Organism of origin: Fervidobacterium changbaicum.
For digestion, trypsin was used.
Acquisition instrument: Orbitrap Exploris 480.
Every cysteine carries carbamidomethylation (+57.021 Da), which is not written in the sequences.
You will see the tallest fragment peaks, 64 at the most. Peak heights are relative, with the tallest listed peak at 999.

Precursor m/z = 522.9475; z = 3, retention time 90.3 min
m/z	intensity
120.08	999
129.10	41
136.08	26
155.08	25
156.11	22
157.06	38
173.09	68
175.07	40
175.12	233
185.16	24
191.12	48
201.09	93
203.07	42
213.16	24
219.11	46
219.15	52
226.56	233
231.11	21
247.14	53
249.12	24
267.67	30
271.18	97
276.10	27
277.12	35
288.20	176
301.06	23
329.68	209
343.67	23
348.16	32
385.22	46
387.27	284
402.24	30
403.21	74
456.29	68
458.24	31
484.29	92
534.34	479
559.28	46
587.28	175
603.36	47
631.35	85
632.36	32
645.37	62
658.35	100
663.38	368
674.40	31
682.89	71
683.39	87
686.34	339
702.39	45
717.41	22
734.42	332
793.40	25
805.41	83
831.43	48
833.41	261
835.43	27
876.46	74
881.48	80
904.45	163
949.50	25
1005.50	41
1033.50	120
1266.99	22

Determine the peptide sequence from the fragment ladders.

For the precursor at m/z 522.9475 in charge state 3+, the neutral mass is 1565.821 Da.

Starting from water plus a proton (19.018), the y series reads from the C-terminus:
y1 175.12: +156.10 = R
y2 288.20: +113.08 = L/I
y3 387.27: +99.07 = V
y4 534.34: +147.07 = F
y5 663.38: +129.04 = E
y6 734.42: +71.04 = A
y7 881.48: +147.06 = F
What remains between the final y ion and the whole peptide (MH+)? 685.35 = an open gap

From a start of one proton (1.007), the b ions read from the N-terminal end:
b2 203.07: +202.06 = a gap that may be A + M, or D + S (this step gives no order)
b4 458.24: +255.17 = a gap that may be R + V (this step gives no order)
b5 587.28: +129.04 = E
b6 686.34: +99.06 = V
b7 833.41: +147.07 = F
b8 904.45: +71.04 = A
b9 1033.50: +129.05 = E

Sequence with mass gaps: {202.06}{255.17}EVFAEFVLR. L = Leu or Ile.

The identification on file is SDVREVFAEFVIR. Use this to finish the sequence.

The gap of 202.06 is SD, calculated 202.059.
The gap of 255.17 is VR, calculated 255.170.
Whole peptide: calculated 1565.820 Da, measured 1565.821.

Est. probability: 99%
Identified fragments: 120.08 imm. F; 534.34 y4; 663.38 y5; 686.34 b6; 734.42 y6; 387.27 y3; 833.41 b7; 175.12 y1; 288.20 y2; 587.28 b5; 904.45 b8; 1033.50 b9; 658.35 a6; 271.18 y2-NH3; 201.09 int(AE); 683.39 y11 2+ 13C; 881.48 y7; 876.46 a8; 682.89 y11 2+; 173.09 int(AE-CO); 645.37 y5-H2O; 247.14 int(VF); 219.15 int(VF-CO); 191.12 int(FA-CO); 219.11 int(FA); 385.22 int(VRE); 559.28 a5; 203.07 b2; 1005.50 a9; 175.07 a2; 277.12 int(EF); 458.24 b4; 267.67 y4 2+; 213.16 int(VI); 249.12 int(EF-CO); 185.16 int(VI-CO); 343.67 b6 2+